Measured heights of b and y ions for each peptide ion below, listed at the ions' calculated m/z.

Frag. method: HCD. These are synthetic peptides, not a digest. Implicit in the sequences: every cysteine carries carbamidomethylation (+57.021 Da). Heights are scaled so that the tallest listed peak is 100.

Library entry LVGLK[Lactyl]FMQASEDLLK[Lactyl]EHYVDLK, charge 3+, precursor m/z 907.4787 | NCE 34
260.1969=100(y2) 270.1812=95(b3) 1103.5731=64(y8) 213.1598=54(b2) 903.4570=49(y7)
774.4145=49(y6) 147.1128=37(y1) 1216.6572=36(y9) 375.2238=34(y3) 1660.8429=32(y13)
637.3555=30(y5) 1069.5273=28(y17^2) 1329.7413=28(y10) 1731.8800=25(y14) 995.9932=22(y16^2)
474.2922=21(y4) 1444.7682=20(y11) 866.4436=16(y14^2) 1573.8108=15(y12) 930.4729=12(y15^2)
1169.5854=11(y18^2) 583.3813=11(b5) 830.9250=11(y13^2) 383.2653=9(b4) 730.4498=8(b6)
1254.6382=6(y20^2) 665.3743=6(y10^2) 1859.9385=5(y15) 1990.9790=5(y16) 1391.6875=5(b12)
608.8323=4(y9^2) 552.2902=3(y8^2) 989.5488=3(b8) 787.4091=3(y12^2) 722.8878=3(y11^2)
861.4903=2(b7) 319.1814=1(y5^2)

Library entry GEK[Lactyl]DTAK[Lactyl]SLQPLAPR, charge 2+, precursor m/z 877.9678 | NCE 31
175.1190=100(y1) 553.3456=37(y5) 272.1717=30(y2) 881.5203=29(y8) 387.1874=25(b3)
343.2088=22(y3) 681.4042=18(y6) 1152.6736=11(y10) 1253.7212=10(y11) 1081.6365=10(y9)
603.2620=9(b5) 1368.7482=9(y12) 674.2991=6(b6) 794.4883=6(y7) 541.3218=5(y9^2)
742.3856=4(b13^2) 1074.5314=2(b9) 456.2929=1(y4) 650.3250=1(b11^2) 187.0713=1(b2)
627.3643=1(y11^2)

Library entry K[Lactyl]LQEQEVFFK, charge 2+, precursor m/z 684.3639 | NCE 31
294.1812=100(y2) 147.1128=90(y1) 1054.5204=86(y8) 441.2496=73(y3) 442.2660=70(b3)
926.4618=66(y7) 314.2074=60(b2) 1167.6045=50(y9) 927.4782=48(b7) 540.3181=29(y4)
797.4192=23(y6) 828.4098=22(b6) 669.3607=14(y5) 571.3086=11(b4) 699.3672=6(b5)
527.7639=4(y8^2) 611.3112=2(b9^2) 1221.6150=1(b9)